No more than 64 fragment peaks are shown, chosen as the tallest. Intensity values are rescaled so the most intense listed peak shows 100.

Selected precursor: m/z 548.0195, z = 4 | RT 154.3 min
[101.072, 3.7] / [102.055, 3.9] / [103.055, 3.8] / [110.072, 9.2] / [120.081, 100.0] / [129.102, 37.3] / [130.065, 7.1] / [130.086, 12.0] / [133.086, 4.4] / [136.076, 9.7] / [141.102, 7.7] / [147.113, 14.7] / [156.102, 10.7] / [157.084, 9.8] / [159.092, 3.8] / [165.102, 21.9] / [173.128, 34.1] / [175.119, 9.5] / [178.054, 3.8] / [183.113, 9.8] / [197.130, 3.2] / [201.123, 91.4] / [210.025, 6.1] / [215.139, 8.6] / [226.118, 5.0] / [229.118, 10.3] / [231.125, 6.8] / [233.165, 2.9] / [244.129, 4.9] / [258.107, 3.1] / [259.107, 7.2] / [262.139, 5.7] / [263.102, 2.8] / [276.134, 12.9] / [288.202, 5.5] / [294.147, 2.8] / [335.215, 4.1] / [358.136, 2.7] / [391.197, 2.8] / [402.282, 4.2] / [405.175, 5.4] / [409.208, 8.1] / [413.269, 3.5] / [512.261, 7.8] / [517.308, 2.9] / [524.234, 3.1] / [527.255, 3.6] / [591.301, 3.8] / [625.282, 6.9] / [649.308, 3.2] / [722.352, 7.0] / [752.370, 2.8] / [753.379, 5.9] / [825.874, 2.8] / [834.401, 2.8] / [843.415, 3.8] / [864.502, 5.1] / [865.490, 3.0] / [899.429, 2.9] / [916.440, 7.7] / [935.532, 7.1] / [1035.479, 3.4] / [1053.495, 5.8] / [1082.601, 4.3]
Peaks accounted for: y1 +K (147.113); y2 +D (262.139); y3 +F (409.208); y4 +D (524.234); y5 +T (625.282); y6 +K (753.379); y7 +Y (916.440); y8 +H (1053.495); y8++ (527.255); y9++ +K (591.301); y11++ +FD (722.352); y13++ +EI (843.415); b2 +DI (229.118); y1-H2O (129.102); y1-NH3 (130.086); y2-H2O (244.129); y3-H2O (391.197); y8-H2O (1035.479); y13-H2O++ (834.401); a2 (201.123); internal QE (258.107); internal FD (263.102); internal FQ (276.134); internal FQE (405.175); imm(Q) (101.072); imm(E) (102.055); imm(H) (110.072); imm(F) (120.081); imm(Y) (136.076)
Candidate: DIFQEIFDKHYKTDFDK, probability 99%
Modified residues: none
Elemental formula: C102H145N23O31
Calculated mass: 2188.0477 Da
Matched intensity: 63%
Bond coverage: 12 of 16
Observed mass: 2188.049 Da
Residues the ladder does not order: D1-I2, F3-Q4, E5-I6, F7-D8

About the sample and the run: The sample analysed here came from Homo sapiens. The sample: material: peripheral blood mononuclear cells; treatment: untreated control; extract: cytoplasmic proteins; method: LC-MS/MS, Q Exactive. The proteins were cleaved with trypsin. Fragmentation: HCD.